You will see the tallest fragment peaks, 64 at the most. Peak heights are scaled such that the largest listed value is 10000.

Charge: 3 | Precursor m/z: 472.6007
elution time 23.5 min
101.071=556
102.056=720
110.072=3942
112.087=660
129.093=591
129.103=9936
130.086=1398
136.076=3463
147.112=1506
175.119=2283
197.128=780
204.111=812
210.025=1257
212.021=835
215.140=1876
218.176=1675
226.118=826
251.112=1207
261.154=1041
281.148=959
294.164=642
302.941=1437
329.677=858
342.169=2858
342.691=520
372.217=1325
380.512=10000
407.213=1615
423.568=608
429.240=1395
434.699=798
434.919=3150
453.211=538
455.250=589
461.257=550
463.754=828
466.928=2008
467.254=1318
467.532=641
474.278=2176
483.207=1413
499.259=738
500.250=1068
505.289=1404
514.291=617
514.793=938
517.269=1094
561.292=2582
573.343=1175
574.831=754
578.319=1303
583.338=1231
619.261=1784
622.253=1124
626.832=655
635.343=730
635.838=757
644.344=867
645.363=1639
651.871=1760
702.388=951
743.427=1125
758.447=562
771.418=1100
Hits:
1) KAASLSSIPSGIER (confidence 0.90)
Modifications: none; Molecular formula: C60H106N18O21; Monoisotopic mass: 1414.7780 Da; Share of listed intensity explained: 16%; Backbone bonds with an ion: 5 of 13; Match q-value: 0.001; Taxon: Homo sapiens; Precursor neutral mass: 1414.780 Da
Ion assignments: y5+ = 561.292; y1+ = 175.119; precursor-NH3+++ = 466.928; b7+ = 645.363; y7+ = 771.418; y5++ = 281.148; y13++ = 644.344; y6++ = 329.677; y13-NH3++ = 635.838; y13-H2O++ = 635.343; imm(E) = 102.056; imm(R-NH3) = 112.087; b8+ = 758.447

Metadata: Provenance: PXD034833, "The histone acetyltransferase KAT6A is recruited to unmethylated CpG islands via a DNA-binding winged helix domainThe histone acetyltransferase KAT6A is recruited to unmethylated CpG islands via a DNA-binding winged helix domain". The sample analysed here came from Homo sapiens. The sample: strain: HEK293; material: cells; extract: FLAG immunoprecipitation. The protease here was trypsin. The instrument in this experiment was Q Exactive HF; ions were fragmented by HCD.